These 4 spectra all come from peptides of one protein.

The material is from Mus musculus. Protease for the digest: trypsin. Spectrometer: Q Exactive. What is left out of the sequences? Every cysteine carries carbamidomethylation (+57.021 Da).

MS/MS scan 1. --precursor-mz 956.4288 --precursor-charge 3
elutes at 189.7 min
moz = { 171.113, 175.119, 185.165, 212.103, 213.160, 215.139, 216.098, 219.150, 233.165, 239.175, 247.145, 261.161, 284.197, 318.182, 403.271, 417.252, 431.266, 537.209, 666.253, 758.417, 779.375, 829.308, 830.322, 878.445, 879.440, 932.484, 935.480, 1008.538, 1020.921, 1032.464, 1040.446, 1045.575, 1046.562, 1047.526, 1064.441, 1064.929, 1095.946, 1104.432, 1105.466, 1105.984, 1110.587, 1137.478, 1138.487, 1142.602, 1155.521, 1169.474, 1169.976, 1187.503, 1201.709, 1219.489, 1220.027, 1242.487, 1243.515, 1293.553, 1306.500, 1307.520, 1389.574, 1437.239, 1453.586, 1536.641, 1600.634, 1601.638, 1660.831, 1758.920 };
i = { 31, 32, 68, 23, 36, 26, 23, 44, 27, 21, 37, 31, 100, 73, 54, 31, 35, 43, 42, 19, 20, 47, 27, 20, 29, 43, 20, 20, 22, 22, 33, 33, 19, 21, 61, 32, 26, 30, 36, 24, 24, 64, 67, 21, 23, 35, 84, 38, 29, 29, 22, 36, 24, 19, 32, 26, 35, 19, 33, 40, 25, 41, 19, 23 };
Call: LGLFVFSQEM(ox)VFFSDM(ox)KYECRDS [secure, 99%]
Peak assignments:
171.113,b2
284.197,b3
318.182,GLF internal
403.271,a4
417.252,GLFV internal
431.266,b4
537.209,y4
666.253,y5
829.308,y6
1040.446,y8-CH4SO
1095.946,y17^2+
1104.432,y8
1137.478,y18-CH4SO^2+
1169.474,y18^2+
1169.976,y18^2+ iso1
1219.489,y9
1306.500,y10
1389.574,y11-CH4SO
1453.586,y11
1536.641,y12-CH4SO
1600.634,y12
1601.638,y12 iso1

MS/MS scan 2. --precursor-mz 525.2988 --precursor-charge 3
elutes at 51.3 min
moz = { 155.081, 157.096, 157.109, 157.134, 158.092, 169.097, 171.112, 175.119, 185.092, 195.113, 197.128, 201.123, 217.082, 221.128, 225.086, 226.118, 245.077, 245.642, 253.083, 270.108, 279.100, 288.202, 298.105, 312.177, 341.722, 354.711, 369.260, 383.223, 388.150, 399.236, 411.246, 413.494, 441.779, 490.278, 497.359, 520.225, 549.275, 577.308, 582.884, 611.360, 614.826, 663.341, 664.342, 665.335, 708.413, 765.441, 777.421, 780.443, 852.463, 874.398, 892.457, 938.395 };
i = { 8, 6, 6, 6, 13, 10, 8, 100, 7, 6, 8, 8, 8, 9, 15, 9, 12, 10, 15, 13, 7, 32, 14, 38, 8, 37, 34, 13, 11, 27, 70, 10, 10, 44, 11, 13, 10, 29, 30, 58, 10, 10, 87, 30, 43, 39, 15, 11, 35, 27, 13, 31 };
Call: RLVKGQDLSSPAFR [secure, 99%]
Peak assignments:
157.109,y1-H2O
158.092,y1-NH3
175.119,y1
245.642,y4^2+
341.722,b6^2+
369.260,b3
399.236,b7^2+
490.278,y4
497.359,b4
577.308,y5
664.342,y6
777.421,y7
780.443,b7-NH3
892.457,y8

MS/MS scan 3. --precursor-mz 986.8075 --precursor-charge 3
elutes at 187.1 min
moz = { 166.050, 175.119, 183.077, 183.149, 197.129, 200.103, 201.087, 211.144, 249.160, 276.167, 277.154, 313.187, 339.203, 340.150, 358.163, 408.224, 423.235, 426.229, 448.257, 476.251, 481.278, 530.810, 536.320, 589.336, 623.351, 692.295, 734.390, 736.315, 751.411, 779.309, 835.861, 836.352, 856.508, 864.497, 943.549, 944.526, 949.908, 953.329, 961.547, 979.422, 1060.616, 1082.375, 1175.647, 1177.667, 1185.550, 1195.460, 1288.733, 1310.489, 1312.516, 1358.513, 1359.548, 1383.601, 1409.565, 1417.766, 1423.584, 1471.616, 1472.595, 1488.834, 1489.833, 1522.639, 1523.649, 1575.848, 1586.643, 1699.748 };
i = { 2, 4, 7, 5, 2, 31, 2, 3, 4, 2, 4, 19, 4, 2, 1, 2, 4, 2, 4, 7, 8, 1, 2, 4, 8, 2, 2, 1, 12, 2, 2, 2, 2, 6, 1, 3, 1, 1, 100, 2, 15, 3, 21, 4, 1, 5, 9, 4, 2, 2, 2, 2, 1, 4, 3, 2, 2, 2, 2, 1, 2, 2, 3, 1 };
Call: AQLYIDCDKM(ox)ESAELDVPIQSIFTR [secure, 99%]
Peak assignments:
175.119,y1
183.077,b2-NH3
183.149,PI-CO internal
197.129,VP internal
200.103,b2
201.087,AE internal
211.144,PI internal
249.160,LY-CO internal
276.167,y2
277.154,LY internal
313.187,b3
339.203,PIQ internal
340.150,ELD-H2O internal
358.163,ELD internal
423.235,y3
448.257,a4
476.251,b4
481.278,y8^2+
530.810,y9^2+
536.320,y4
589.336,b5
623.351,y5
692.295,b11^2+
734.390,y6-NH3
751.411,y6
835.861,b14^2+
864.497,y7
944.526,y8-NH3
949.908,b16^2+
961.547,y8
979.422,b8
1060.616,y9
1175.647,y10
1185.550,y20^2+
1288.733,y11
1383.601,b11
1417.766,y12
1523.649,b13-H2O
1575.848,y14

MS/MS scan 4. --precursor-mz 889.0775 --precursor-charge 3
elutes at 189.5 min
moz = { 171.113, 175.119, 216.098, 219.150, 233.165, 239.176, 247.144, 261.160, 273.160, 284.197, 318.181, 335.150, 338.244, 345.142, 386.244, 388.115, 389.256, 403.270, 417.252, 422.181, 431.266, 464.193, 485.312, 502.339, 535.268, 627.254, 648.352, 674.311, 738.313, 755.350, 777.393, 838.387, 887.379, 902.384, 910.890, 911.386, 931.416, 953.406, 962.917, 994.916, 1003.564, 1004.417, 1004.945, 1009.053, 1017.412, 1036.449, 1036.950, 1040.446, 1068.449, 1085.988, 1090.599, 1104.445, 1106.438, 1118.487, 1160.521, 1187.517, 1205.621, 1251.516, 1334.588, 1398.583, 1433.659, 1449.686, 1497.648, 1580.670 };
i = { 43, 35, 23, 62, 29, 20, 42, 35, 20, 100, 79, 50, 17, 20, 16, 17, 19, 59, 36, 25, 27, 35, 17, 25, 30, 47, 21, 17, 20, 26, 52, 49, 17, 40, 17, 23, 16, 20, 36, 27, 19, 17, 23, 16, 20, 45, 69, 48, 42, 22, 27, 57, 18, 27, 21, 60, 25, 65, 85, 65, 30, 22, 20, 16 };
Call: LGLFVFSQEM(ox)VFFSDM(ox)KYECR [secure, 99%]
Peak assignments:
171.113,b2
175.119,y1
284.197,b3
318.181,GLF internal
335.150,y2
345.142,SQE internal
403.270,a4
417.252,GLFV internal
431.266,b4
464.193,y3
627.254,y4
755.350,y5
838.387,y6-CH4SO
902.384,y6
962.917,y15-CH4SO^2+
994.916,y15^2+
1017.412,y7
1036.449,y16-CH4SO^2+
1036.950,y16-CH4SO^2+ iso1
1040.446,y8-CH4SO
1068.449,y16^2+
1104.445,y8
1187.517,y9-CH4SO
1251.516,y9
1334.588,y10-CH4SO
1398.583,y10
1433.659,y11-CH4SO
1497.648,y11

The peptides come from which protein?
Thrombospondin-1 (Thbs1, P35441).

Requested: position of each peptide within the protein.
RLVKGQDLSSPAFR (47-60), AQLYIDCDKMESAELDVPIQSIFTR (165-189), LGLFVFSQEMVFFSDMKYECR (1148-1168), LGLFVFSQEMVFFSDMKYECRDS (1148-1170).

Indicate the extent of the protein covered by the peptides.
The protein has 1170 residues and they cover 62 of them (5%).